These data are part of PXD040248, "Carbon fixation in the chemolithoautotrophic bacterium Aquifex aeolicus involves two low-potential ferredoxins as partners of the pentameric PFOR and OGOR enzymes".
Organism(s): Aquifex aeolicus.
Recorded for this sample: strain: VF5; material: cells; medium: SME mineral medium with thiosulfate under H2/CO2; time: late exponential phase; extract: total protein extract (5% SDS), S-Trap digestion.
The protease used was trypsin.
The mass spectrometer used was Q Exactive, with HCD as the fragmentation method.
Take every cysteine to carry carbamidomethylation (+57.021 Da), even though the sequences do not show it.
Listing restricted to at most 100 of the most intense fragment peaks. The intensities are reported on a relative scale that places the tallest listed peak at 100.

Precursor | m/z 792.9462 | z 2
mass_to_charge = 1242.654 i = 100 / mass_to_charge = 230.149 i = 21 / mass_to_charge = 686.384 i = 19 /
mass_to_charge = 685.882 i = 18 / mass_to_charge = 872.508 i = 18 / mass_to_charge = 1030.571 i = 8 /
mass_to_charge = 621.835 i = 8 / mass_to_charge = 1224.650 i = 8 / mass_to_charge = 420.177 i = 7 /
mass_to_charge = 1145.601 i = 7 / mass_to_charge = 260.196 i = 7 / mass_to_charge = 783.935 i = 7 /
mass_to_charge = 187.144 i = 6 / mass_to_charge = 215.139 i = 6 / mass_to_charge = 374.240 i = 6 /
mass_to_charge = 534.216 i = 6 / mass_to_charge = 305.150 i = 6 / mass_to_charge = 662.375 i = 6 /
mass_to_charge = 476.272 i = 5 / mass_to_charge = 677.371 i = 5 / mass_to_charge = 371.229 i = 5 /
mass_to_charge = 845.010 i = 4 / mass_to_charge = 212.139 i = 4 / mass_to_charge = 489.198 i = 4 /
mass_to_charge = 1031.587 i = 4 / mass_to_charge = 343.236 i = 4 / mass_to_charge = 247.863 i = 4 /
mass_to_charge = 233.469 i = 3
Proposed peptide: LTKPDGTPISVSELK - 99%
Modified residues: none; Calculated mass: 1583.8770 Da; Precursor error: +0.5 ppm; Share of listed intensity explained: 85%; Bond coverage: 8 of 14; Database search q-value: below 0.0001; Protein's organism: Aquifex aeolicus
Peak annotations:
| m/z | ion |
|---|---|
| 260.196 | y2 |
| 476.272 | y4 |
| 662.375 | y6 |
| 872.508 | y8 |
| 1030.571 | y10 |
| 1145.601 | y11 |
| 1242.654 | y12 |
| 621.835 | y12++ |
| 685.882 | y13++ |
| 215.139 | b2 |
| 343.236 | b3 |
| 371.229 | y3-H2O |
| 1224.650 | y12-H2O |
| 677.371 | y13-NH3++ |
| 187.144 | a2 |
| 783.935 | precursor-H2O++ |
| 212.139 | int(TK-H2O) |
| 230.149 | int(TK) |
| 686.384 | y13++ M+1 |